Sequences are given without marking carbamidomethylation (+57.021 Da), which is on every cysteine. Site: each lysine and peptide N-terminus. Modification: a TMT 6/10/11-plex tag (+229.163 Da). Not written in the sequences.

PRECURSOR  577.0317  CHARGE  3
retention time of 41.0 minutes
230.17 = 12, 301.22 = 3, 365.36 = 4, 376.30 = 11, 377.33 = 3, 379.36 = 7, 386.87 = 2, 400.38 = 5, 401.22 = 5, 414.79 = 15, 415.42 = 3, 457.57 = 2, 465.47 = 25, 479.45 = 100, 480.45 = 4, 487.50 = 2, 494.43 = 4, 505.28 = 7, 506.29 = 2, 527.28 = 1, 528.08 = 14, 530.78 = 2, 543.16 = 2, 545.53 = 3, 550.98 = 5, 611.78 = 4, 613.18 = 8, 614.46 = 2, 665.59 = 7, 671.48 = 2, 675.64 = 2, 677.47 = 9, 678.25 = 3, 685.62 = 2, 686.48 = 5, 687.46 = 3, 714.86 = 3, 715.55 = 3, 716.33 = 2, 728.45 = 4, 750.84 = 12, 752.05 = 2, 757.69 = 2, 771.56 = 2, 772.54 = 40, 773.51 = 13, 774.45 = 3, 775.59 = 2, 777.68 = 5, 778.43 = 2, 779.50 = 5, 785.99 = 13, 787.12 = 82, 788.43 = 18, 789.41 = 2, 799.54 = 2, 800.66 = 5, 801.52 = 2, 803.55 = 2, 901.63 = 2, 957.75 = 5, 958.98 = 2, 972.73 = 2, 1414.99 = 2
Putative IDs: {"AVKAEPVAEK": "near certain"}
Chemical formula: C70[13C]12H140N15[15N]3O21
Monoisotopic mass: 1728.0754 Da
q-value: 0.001
Source protein: SHOCT domain-containing protein (PECAL_4P20870, A0A8J2X1G6)
Protein positions: 259-268
Taxon: Pelagomonas calceolata
Measured neutral mass: 1728.073 Da
Order not shown by the fragments: V7-A8
Peak labels: 376.30 is y(1) | 505.28 is y(2) | 772.54 is y(5) | 901.63 is y(6) | 972.73 is y(7) | 665.59 is y(8)++ | 714.86 is y(9)++ | 301.22 is b(1) | 400.38 is b(2) | 379.36 is b(3)++ | 414.79 is b(4)++ | 957.75 is b(5) | 479.45 is b(5)++ | 528.08 is b(6)++ | 613.18 is b(8)++ | 677.47 is b(9)++ | 800.66 is a(4) | 377.33 is y(1) isotope | 506.29 is y(2) isotope | 773.51 is y(5) isotope

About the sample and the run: The material is from Pelagomonas calceolata. Sample conditions: strain: CCMP1756; material: cells; medium: Aquil synthetic seawater; mixed conditions: iron replete, deplete and resupply at high and low light, day and night, plus pooled reference; fraction: 10. For digestion, trypsin was used. Acquisition details: instrument LTQ Orbitrap Velos, fragmentation CID. Fragment m/z values are accurate only to about 0.5.